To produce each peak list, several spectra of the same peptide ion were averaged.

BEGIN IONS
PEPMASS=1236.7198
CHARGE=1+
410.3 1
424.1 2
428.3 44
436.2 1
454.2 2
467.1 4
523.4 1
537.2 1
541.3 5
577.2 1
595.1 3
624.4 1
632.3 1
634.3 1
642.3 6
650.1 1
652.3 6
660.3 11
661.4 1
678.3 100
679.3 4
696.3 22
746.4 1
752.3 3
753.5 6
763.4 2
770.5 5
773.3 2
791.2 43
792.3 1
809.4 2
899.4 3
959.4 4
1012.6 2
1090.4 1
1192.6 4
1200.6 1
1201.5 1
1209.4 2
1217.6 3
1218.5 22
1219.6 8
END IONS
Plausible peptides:
* Q[-17.0265]LLEQTLPAIK | confident, 99%
Modifications: cyclisation to pyroglutamate on Q1
Calculated monoisotopic mass: 1235.7125 Da
Share of listed intensity explained: 77%
From protein: Bifunctional polymyxin resistance protein ArnA (arnA, P77398)
Species: Escherichia coli
Annotation:
  428.3 y4
  541.3 y5
  642.3 y6
  678.3 b6-H2O
  679.3 b6-H2O isotope
  696.3 b6
  770.5 y7
  791.2 b7-H2O
  792.3 b7-H2O isotope
  809.4 b7
  899.4 y8
  959.4 b9-H2O
  1218.5 parent-H2O

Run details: Species: Escherichia coli. Which fragmentation method? CID. MS2 resolution: low (0.5 m/z tolerance).